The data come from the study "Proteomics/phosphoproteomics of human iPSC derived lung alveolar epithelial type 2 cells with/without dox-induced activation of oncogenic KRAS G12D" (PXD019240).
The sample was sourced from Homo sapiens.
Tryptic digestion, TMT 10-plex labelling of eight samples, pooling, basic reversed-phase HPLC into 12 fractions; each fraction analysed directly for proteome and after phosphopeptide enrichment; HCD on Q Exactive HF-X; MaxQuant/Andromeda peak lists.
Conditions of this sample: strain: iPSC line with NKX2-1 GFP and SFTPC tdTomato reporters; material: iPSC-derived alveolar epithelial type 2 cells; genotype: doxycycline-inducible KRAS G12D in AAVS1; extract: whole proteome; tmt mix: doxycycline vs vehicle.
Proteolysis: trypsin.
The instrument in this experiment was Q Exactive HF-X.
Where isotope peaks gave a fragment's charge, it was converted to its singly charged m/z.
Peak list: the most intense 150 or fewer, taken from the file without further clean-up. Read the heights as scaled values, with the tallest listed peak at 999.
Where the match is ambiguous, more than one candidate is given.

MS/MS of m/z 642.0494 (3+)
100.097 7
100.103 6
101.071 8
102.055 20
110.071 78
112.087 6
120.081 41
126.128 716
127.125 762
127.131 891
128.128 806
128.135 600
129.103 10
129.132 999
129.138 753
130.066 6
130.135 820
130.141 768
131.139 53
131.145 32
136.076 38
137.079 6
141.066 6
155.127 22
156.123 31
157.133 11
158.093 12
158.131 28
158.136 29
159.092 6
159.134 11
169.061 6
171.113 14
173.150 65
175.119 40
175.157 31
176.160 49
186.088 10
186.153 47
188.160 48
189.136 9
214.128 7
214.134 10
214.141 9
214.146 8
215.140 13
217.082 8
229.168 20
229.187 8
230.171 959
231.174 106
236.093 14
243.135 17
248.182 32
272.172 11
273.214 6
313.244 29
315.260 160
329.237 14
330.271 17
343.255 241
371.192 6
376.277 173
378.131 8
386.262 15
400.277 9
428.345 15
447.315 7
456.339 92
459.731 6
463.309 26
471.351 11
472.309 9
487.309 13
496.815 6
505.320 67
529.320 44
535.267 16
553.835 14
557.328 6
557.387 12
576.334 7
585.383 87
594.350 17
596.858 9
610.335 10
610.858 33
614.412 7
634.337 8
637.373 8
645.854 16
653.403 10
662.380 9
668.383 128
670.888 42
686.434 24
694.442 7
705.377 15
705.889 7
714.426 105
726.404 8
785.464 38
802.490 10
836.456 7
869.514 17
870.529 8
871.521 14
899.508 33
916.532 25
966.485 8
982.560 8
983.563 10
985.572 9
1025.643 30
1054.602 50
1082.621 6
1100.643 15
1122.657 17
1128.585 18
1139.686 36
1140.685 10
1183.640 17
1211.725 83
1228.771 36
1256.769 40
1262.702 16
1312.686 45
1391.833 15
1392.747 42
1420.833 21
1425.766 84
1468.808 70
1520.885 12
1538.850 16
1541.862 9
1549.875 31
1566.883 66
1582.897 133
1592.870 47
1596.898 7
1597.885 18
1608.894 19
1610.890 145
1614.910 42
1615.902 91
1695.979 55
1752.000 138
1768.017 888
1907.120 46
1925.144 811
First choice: [TMT6plex]-LLEEANK[TMT6plex]YEK[TMT6plex] 99%
Elemental formula: C79[13C]12H149N16[15N]3O25; Mass error: -1.1 ppm; Explained intensity: 69%; Cleavages seen: 9 of 9; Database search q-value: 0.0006; Organism: Homo sapiens
Explained peaks:
102.055,imm E
126.128,reporter ion
127.125,reporter ion
127.131,reporter ion
128.128,reporter ion
128.135,reporter ion
129.132,reporter ion
129.138,reporter ion
130.135,reporter ion
130.141,reporter ion
131.139,reporter ion
131.145,reporter ion
136.076,imm Y
137.079,imm Y M+1
230.171,intact tag
231.174,intact tag M+1
315.260,a1
343.255,b1
376.277,y1
428.345,a2
456.339,b2
487.309,y2-H2O
505.320,y2
557.387,a3
585.383,b3
596.858,y6-H2O 2+
668.383,y3
686.434,a4
714.426,b4
785.464,b5
899.508,b6
1025.643,y4
1122.657,y5-NH3
1139.686,y5
1140.685,y5 M+1
1228.771,a7
1256.769,b7
1468.808,y8